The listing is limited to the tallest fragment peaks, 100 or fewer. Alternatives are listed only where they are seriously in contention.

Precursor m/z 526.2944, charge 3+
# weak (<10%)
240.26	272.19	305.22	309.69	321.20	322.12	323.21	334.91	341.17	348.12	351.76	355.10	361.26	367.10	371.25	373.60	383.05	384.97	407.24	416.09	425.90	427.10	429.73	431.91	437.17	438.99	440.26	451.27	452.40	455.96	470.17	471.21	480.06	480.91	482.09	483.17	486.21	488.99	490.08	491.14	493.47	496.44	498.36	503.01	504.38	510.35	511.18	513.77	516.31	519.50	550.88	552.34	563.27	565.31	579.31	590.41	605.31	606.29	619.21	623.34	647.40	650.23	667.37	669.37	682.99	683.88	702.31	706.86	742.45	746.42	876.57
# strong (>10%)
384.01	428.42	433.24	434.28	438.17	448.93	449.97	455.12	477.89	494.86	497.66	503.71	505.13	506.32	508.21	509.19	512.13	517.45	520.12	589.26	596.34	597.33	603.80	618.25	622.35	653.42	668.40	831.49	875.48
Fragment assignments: {"272.19": "y2 +PR", "371.25": "y3 +V", "589.26": "y5 +AM[+15.9949]", "702.31": "y6 +L", "831.49": "y7 +E", "505.13": "b2 +[+304.2071]-AE", "618.25": "b3 +I", "746.42": "b4 +Q", "875.48": "b5 +E", "438.17": "b5(2+)", "494.86": "b6(2+) +L", "603.80": "b8(2+) +AM[+15.9949]", "653.42": "b9(2+) +V", "876.57": "b5+i"}
Match: [+304.2071]-AEIQELAM[+15.9949]VPR
Confidence: 0.90
Also possible: none
Modified residues: a TMTpro tag on the N-terminus and oxidation on M8 | Molecular formula: C62[13C]7H118N16[15N]2O21S | Monoisotopic mass: 1575.8615 Da | Error: -0.1 ppm | Share of listed intensity explained: 21% | Bonds covered: 7 of 10 | Protein match: DNA-directed RNA polymerase II subunit RPB1 (Polr2a, P08775) | Protein positions: 513-523 | Protein's organism: Mus musculus

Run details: In terms of species, the sample is from Mus musculus. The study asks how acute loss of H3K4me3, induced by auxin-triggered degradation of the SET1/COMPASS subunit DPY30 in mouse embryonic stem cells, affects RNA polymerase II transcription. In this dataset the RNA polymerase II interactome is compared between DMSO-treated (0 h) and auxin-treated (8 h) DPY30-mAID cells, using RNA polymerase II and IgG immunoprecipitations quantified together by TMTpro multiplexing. Conditions of this sample: strain: E14 embryonic stem cells, DPY30-mAID; material: cells; extract: immunoprecipitate; mixed conditions: vehicle (DMSO) 0 h and auxin 8 h; anti-RNA polymerase II and IgG control pull-downs. The enzyme used for digestion was trypsin. For these measurements the instrument was Orbitrap Fusion Lumos and fragmentation was done by CID. Fragment masses are of low resolution, good to about 0.5 m/z.